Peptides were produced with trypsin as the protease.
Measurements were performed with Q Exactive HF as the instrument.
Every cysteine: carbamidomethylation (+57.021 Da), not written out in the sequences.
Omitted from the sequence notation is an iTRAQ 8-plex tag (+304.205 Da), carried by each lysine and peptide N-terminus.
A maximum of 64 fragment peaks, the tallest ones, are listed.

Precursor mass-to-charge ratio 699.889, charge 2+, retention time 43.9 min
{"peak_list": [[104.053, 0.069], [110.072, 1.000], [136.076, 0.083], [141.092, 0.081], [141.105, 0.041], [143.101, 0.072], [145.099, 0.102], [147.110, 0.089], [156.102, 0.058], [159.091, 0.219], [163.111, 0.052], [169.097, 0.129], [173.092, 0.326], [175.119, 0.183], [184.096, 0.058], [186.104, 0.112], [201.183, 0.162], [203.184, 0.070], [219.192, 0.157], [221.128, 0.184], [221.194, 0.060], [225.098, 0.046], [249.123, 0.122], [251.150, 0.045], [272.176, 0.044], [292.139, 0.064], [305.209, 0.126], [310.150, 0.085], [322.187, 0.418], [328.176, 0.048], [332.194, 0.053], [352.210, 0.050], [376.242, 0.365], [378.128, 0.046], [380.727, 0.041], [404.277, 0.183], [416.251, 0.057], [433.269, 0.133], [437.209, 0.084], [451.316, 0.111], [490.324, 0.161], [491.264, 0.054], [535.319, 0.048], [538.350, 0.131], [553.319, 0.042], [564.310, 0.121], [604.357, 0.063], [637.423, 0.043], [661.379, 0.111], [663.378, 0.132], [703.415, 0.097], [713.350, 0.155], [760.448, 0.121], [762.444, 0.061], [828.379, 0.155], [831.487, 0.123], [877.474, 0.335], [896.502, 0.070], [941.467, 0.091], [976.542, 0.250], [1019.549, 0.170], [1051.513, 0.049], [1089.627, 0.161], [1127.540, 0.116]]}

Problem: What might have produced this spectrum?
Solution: QMVVDVLHPG
Certainty: 99%

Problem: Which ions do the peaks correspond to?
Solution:
- 110.072: Imm-H
- 877.474: b5
- 173.092: y2
- 976.542: b6
- 1089.627: b7
- 433.269: b1
- 663.378: b3
- 305.209: tag ion
- 564.310: b2
- 310.150: y3
- 104.053: Imm-M
- 292.139: y3-H2O
- 762.444: b4